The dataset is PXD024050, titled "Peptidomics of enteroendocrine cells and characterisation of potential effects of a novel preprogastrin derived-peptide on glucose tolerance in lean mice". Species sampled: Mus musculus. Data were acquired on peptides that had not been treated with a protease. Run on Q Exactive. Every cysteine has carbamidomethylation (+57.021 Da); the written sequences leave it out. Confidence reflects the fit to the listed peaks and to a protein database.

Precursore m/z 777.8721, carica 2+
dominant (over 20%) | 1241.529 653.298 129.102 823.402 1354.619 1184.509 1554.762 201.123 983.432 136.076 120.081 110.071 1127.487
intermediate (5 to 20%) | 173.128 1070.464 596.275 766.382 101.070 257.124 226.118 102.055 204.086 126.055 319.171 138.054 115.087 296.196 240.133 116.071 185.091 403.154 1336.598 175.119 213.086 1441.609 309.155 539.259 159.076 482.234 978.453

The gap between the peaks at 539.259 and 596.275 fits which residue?
The separation is 57.016, consistent with glycine (G) at residue mass 57.021.

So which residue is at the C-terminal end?
R, that is, arginine.

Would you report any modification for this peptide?
No reportable modification.

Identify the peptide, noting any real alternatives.
ISIGGGSCGIGGGYGSR [very strong, 99%]

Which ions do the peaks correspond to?
mz,ion
175.12,y1 +R
319.17,y3 +GS
482.23,y4 +Y
539.26,y5 +G
596.28,y6 +G
653.30,y7 +G
766.38,y8 +I
823.40,y9 +G
983.43,y10 +C
1070.46,y11 +S
1127.49,y12 +G
1184.51,y13 +G
1241.53,y14 +G
1354.62,y15 +I
201.12,b2 +IS
1336.60,y15-18
296.20,b3-18
173.13,a2
136.08,imm. Y